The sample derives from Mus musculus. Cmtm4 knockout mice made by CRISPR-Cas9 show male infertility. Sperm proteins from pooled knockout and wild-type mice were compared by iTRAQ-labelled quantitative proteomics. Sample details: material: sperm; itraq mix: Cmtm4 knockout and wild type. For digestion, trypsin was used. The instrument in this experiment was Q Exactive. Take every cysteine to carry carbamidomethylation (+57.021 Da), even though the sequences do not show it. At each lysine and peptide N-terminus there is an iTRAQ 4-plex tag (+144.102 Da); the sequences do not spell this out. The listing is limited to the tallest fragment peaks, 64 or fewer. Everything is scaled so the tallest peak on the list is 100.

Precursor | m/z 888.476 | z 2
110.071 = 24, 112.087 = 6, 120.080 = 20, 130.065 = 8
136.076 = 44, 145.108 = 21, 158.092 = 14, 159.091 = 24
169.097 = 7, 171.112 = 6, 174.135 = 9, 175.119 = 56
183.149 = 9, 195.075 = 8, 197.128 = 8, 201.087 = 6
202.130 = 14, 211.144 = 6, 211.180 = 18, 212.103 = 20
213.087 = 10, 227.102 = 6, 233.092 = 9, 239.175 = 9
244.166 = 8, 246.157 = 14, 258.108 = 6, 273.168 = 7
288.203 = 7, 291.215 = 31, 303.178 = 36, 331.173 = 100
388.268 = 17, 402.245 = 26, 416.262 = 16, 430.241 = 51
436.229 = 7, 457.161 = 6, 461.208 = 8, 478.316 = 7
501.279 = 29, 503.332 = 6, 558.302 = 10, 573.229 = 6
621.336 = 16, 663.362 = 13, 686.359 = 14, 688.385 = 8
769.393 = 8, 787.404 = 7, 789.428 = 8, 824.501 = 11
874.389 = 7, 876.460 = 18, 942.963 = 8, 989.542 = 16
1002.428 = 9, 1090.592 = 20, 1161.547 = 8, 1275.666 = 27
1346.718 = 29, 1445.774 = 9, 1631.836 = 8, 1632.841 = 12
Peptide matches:
#1 GEVAGQTLSLMEQLR, 99%
Modifications: only the fixed ones; Calculated mass: 1774.9369 Da; Bonds covered: 12 of 14; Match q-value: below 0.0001
Peak labels: Imm-R-NH3 at 112.087, cleaved tag at 145.108, y1-NH3 at 158.092, internal-VA at 171.112, a1 at 174.135, y1 at 175.119, b1 at 202.130, internal-EQ at 258.108, y2 at 288.203, a2 at 303.178, b2 at 331.173, a3 at 402.245, y3 at 416.262, b3 at 430.241, internal-SLME at 461.208, b4 at 501.279, b5 at 558.302, b6 at 686.359, b7-H2O at 769.393, b7 at 787.404, y6 at 789.428, y7 at 876.460, y8 at 989.542, y9 at 1090.592, y11 at 1275.666, y12 at 1346.718, y13 at 1445.774